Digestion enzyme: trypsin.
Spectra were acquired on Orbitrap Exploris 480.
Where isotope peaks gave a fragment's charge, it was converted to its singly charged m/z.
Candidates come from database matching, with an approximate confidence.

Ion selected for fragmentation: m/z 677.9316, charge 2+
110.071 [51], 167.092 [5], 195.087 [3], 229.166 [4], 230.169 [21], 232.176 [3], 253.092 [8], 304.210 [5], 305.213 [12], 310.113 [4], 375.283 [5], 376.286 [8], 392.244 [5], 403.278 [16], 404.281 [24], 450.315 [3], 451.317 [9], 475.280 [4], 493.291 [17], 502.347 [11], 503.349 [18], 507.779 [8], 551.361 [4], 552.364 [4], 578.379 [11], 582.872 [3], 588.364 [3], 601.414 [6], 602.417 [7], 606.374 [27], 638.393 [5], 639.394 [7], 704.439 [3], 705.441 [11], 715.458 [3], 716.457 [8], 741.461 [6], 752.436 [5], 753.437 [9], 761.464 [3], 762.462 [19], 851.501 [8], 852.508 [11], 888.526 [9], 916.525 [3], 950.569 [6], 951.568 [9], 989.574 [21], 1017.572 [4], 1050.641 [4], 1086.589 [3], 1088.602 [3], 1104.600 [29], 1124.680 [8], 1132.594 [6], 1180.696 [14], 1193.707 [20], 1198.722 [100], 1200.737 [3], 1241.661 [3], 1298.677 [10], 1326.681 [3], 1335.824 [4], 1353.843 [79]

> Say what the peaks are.
y1 +K(+304.21)	451.317
y2 +T	552.364
y3 +S	639.394
y4 +N	753.437
y5 +V	852.508
y6 +V	951.568
b1 +(+304.21)-V	404.281
b2 +V	503.349
b3 +V	602.417
b4 +N	716.457
a1	376.286
tag ion	305.213

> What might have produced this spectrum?
(+304.21)-VVVNSTK(+304.21), probability 0.99